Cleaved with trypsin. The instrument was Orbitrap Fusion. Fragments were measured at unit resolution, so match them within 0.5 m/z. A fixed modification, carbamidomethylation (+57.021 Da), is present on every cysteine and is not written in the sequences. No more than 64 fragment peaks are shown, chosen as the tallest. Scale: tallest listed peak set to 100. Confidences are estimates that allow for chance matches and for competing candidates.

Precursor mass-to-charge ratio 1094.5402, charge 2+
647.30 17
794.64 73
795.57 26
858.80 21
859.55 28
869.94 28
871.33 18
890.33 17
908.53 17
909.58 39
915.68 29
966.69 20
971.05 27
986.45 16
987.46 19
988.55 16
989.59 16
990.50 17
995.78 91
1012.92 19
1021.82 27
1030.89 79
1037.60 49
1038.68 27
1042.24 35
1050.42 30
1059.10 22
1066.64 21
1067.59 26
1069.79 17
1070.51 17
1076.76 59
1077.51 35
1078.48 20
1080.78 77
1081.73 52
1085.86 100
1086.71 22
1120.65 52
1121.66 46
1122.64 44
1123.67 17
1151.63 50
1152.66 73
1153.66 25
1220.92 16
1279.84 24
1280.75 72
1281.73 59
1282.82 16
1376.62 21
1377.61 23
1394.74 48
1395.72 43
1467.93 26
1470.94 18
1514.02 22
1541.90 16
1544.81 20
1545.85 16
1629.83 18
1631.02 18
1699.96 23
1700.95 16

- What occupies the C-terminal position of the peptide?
  K, that is, lysine.

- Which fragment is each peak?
  647.30 (y6) | 794.64 (y7) | 909.58 (y8) | 1037.60 (y9) | 1152.66 (y10) | 1280.75 (y11) | 1629.83 (y14) | 995.78 (y18^2) | 908.53 (b9) | 1151.63 (b11) | 1279.84 (b12) | 1394.74 (b13) | 1541.90 (b14) | 971.05 (b18^2) | 1376.62 (b13-18) | 1377.61 (b13-17) | 1699.96 (b16 or y15-17) | 1085.86 (prec-18^2) | 795.57 (y7+i) | 1038.68 (y9+i) | 1153.66 (y10+i) | 1281.73 (y11+i) | 1631.02 (y14+i)

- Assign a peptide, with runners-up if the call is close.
  * VVGSESYADKDKDFSAQLTK (99%)

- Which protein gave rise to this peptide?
  ABC transporter substrate-binding protein (B2M23_08740, A0AAC9W369), residues 207 to 226 (other genes whose proteins hold it: 1).

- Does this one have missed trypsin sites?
  n = 2; after K10 and K12.

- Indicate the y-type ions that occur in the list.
  y6, y7, y8, y9, y10, y11, y14 and y18.